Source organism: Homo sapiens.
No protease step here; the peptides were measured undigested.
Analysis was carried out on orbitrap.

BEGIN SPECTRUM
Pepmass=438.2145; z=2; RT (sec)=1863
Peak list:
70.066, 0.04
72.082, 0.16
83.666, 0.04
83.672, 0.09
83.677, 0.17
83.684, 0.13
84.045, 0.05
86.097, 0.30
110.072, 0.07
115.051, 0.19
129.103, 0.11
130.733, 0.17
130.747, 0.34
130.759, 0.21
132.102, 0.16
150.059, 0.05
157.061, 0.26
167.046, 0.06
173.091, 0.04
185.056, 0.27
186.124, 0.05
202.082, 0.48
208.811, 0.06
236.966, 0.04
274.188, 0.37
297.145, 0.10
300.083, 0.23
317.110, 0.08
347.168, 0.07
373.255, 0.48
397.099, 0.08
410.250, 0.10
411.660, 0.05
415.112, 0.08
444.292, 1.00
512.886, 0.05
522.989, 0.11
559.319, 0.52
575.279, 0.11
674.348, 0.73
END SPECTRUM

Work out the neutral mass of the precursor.
Computed: 874.414 Da. Method: (m/z − 1.00728) × 2.

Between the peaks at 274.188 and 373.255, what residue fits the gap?
The peaks are 99.067 apart, matching valine (V) with residue mass 99.068.

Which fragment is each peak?
274.188 y2 +RV, 373.255 y3 +V, 444.292 y4 +A, 559.319 y5 +D, 674.348 y6 +D, 202.082 b2 +SN, 317.110 b3 +D, 185.056 b2-17, 300.083 b3-17, 415.112 b4-17, 72.082 imm(V)

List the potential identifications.
SNDDAVRV, 99%

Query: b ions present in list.
b2 and b3.

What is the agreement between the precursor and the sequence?
That is an error of 0.0 ppm, since the calculated m/z is 438.2145.

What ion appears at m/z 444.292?
For m/z 444.292, the assignment is y4: the last 4 residues (AVRV), charge 1+.